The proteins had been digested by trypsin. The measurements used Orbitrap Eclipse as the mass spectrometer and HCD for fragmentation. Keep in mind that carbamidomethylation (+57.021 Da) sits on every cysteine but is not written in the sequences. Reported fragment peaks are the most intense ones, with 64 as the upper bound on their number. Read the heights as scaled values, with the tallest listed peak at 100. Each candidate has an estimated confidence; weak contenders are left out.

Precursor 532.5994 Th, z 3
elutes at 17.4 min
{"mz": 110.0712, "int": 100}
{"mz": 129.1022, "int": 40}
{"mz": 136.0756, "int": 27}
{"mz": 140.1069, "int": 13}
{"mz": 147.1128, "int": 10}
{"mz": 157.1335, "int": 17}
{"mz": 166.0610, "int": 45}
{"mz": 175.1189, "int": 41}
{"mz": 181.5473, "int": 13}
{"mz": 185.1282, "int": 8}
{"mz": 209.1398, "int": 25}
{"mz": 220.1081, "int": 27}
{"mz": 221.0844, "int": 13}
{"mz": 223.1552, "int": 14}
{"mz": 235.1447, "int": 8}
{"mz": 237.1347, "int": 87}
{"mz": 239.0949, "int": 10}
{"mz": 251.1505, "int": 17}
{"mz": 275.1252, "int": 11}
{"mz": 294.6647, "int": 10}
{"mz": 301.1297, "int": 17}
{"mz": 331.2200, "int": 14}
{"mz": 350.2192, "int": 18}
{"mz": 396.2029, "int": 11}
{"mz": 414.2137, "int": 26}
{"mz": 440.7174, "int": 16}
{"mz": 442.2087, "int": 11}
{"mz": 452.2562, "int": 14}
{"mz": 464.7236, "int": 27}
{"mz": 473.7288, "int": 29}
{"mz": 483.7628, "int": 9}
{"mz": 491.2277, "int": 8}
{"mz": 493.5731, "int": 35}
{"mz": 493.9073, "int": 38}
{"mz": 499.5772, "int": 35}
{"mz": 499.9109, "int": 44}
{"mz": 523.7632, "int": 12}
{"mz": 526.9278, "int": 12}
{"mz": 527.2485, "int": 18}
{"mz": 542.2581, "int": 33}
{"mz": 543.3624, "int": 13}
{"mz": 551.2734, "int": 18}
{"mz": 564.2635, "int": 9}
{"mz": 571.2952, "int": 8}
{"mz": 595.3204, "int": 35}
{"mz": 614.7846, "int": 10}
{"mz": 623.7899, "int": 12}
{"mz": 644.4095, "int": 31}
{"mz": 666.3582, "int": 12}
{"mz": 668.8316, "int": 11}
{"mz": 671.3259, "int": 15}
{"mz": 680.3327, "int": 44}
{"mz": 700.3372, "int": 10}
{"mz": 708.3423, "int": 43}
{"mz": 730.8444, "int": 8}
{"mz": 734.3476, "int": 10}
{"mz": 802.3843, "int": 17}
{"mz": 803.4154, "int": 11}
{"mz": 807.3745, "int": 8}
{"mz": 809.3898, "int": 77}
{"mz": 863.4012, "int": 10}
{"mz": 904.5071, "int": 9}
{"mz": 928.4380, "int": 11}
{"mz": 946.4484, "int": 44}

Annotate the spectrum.
Imm-H at 110.0712, Imm-Y at 136.0756, y1+ at 175.1189, a2+ at 209.1398, internal-HI-CO at 223.1552, b2+ at 237.1347, internal-HI at 251.1505, internal-HH at 275.1252, internal-YH at 301.1297, b3+ at 350.2192, internal-HIY at 414.2137, y8-H2O++ at 464.7236, y8++ at 473.7288, y12+++ at 499.5772, y12+++ 13C at 499.9109, precursor-NH3+++ at 526.9278, y9++ at 542.2581, internal-HIYH at 551.2734, y10-H2O++ at 614.7846, y10++ at 623.7899, y11-H2O++ at 671.3259, y11++ at 680.3327, y6+ at 708.3423, y7+ at 809.3898, y8-H2O+ at 928.4380, y8+ at 946.4484

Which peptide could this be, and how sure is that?
VHIYHHTGNNTFR, 0.99